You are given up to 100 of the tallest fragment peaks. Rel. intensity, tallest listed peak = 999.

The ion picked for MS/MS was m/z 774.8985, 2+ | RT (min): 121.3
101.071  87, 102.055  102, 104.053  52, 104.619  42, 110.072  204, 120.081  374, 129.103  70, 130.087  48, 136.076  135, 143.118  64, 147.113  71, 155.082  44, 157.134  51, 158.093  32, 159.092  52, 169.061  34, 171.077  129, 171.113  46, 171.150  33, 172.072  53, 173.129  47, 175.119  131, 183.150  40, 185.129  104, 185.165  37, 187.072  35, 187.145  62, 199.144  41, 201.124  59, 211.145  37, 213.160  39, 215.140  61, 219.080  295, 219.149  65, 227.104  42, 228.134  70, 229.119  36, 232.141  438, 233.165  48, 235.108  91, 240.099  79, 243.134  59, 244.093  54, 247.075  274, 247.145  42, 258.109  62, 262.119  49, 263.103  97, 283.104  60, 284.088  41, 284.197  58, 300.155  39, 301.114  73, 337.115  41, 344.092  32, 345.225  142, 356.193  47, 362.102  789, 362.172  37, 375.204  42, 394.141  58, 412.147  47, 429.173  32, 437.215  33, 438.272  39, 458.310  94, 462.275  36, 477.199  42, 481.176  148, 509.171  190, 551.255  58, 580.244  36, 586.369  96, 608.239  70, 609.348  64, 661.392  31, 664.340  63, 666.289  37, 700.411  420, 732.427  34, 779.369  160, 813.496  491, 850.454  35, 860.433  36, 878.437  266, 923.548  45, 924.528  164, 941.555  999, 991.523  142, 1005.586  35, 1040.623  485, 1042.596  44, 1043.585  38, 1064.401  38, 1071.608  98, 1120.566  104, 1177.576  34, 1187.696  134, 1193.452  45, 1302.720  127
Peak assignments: y1 175.119, y2 232.141, y3 345.225, y4 458.310, y5 586.369, y6 700.411, y7 813.496, y8 941.555, y9 1040.623, y10 1187.696, y11 1302.720, b2 247.075, b3 362.102, b4 509.171, b5 608.239, y1-NH3 158.093, y8-NH3 924.528, b3-H2O 344.092, a2 219.080, a4 481.176, a5 580.244, int(IG-CO) 143.118, int(IG) 171.113, int(FV-CO) 219.149, int(VQ) 228.134, int(DF-CO) 235.108, int(FV) 247.145, int(DF) 263.103, int(LIG) 284.197, int(QLN) 356.193, int(DFV) 362.172, int(FVQ) 375.204, int(MDF) 394.141, immonium Q 101.071, immonium M 104.053, immonium F 120.081
Sequence: DMDFVQLNQLIGR
Confidence in the match: near certain
Lower-ranked matches: nothing close
Modifications: none; Elemental formula: C67H109N19O21S; Mass error: +3.8 ppm; Share of listed intensity explained: 63%; Bond coverage: 11 of 12; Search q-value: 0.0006; Residues the ladder does not order: D1-M2

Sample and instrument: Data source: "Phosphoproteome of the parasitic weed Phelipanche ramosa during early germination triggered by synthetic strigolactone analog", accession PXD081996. Sample conditions: organism: Phelipanche ramosa; material: seeds. The protease here was trypsin. Peptides were fragmented with HCD and the spectra were recorded on Orbitrap Exploris 240.